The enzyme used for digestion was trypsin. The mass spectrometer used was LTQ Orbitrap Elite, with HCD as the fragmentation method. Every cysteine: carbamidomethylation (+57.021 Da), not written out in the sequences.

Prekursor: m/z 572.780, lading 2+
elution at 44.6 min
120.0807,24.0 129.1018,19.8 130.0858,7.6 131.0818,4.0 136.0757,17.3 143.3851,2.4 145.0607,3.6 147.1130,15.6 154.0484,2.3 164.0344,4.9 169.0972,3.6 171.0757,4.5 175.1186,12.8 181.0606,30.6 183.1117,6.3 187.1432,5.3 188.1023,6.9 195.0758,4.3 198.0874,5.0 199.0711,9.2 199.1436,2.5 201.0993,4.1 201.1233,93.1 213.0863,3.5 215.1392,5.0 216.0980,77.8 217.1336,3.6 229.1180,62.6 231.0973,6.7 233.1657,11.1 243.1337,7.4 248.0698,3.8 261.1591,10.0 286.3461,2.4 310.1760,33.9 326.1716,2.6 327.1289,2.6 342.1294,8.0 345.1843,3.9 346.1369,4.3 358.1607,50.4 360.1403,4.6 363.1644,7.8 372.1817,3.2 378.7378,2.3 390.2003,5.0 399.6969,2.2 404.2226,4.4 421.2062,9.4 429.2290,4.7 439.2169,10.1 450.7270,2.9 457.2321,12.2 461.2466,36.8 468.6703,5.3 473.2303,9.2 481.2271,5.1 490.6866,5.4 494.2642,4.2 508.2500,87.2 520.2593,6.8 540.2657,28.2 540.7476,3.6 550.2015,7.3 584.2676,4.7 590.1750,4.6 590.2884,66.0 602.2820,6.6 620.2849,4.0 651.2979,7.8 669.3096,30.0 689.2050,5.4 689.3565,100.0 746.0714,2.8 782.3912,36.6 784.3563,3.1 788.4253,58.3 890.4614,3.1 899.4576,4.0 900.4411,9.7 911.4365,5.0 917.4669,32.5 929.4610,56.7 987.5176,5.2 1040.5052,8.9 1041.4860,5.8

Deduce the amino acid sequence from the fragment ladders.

At charge 2+, a precursor m/z of 572.780 gives a neutral mass of 1143.545 Da.

y ions: C-terminus first, starting mass water plus a proton (19.018):
y1 147.1130: +128.0952 = K
y2 310.1760: +163.0630 = Y
y3 439.2169: +129.0409 = E
y4 540.2657: +101.0488 = T
y5 669.3096: +129.0439 = E
y6 782.3912: +113.0816 = L/I
y7 929.4610: +147.0698 = F
Interval from the last y ion to the full peptide (MH+): 215.09 = a gap consistent with N + T, or Q + S

b-ion ladder, read starting at the N-terminus, from a single proton (1.007):
b2 216.0980: +215.0907 = a gap consistent with N + T, or Q + S
b3 363.1644: +147.0664 = F

That gives [215.0907]FLETEYK; these steps do not settle the rest. Read L as L or I.

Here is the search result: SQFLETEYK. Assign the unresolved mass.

SQ weighs 215.091, for the gap of 215.0907.
The whole peptide comes to 1143.545 Da, against 1143.545 measured.

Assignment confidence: 0.99
Ions assigned: y1 at 147.1130, y2 at 310.1760, y3 at 439.2169, y4 at 540.2657, y5 at 669.3096, y6 at 782.3912, y7 at 929.4610, b2 at 216.0980, b3 at 363.1644, y1-H2O at 129.1018, y1-NH3 at 130.0858, y3-H2O at 421.2062, y5-H2O at 651.2979, y8-H2O++ at 520.2593, b2-H2O at 198.0874, b2-NH3 at 199.0711, b3-NH3 at 346.1369, a2 at 188.1023, int(ETE-H2O) at 342.1294, int(ETE) at 360.1403, int(FLE) at 390.2003, immonium F at 120.0807, immonium Y at 136.0757